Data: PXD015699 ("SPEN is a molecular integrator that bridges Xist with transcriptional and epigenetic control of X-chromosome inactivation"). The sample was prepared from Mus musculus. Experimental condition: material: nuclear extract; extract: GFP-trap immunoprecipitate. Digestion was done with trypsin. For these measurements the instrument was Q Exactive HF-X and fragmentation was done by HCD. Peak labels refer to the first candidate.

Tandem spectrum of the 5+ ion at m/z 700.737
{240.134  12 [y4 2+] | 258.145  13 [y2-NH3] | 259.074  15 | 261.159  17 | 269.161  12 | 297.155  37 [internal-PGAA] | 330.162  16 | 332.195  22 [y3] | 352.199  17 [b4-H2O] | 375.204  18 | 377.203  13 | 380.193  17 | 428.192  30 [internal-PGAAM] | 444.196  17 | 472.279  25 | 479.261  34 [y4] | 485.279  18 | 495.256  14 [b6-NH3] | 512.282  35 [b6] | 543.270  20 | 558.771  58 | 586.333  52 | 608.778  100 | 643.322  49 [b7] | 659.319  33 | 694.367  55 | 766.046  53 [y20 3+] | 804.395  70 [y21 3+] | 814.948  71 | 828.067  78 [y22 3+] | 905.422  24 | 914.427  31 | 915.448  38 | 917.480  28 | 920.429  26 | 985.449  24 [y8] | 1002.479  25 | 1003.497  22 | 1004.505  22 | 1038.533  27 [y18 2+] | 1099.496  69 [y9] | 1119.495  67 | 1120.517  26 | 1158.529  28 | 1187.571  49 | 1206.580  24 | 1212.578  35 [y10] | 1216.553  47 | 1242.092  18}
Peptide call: SKPGAAMVEM[Oxidation]ADGYAVDRAITHLNNNFMFGQK (55%); alternatively SKPGAAM[Oxidation]VEMADGYAVDRAITHLNNNFMFGQK (35%)
Localization is not certain.
Precursor neutral mass: 3498.649 Da